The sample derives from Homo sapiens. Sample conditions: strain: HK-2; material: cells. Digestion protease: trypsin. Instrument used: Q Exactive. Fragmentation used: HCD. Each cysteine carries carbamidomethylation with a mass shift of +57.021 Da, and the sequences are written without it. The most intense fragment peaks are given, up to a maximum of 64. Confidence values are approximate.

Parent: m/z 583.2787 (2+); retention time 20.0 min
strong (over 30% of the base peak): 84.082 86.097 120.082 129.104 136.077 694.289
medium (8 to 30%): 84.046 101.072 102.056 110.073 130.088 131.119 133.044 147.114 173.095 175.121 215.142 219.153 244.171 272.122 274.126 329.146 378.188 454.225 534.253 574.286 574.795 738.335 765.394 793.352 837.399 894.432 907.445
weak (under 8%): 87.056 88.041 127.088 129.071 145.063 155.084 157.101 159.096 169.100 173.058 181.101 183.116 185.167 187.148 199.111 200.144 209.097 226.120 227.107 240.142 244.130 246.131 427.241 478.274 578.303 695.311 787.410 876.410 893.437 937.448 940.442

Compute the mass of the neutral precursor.
That works out to 1164.543 Da: (m/z − 1.00728) × 2.

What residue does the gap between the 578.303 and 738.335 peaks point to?
With a residue mass of 160.031, cysteine (C) with carbamidomethylation matches the gap of 160.032.

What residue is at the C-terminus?
K, lysine.

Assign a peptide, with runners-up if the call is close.
DGVGVCTVCAK, probability 0.99

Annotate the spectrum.
147.114 = y1, 378.188 = y3, 578.303 = y5, 738.335 = y6, 837.399 = y7, 894.432 = y8, 173.058 = b2, 272.122 = b3, 329.146 = b4, 129.104 = y1-H2O, 130.088 = y1-NH3, 200.144 = y2-H2O, 876.410 = y8-H2O, 88.041 = a1, 145.063 = a2, 244.130 = a3, 84.082 = imm K-NH3, 133.044 = imm C(cam)

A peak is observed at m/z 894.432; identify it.
The peak at m/z 894.432 belongs to y8, i.e. the last 8 residues (GVCTVCAK), charge 1+.

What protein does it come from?
E3 ubiquitin-protein ligase UBR4 (UBR4, Q5T4S7), residues 1686 to 1696.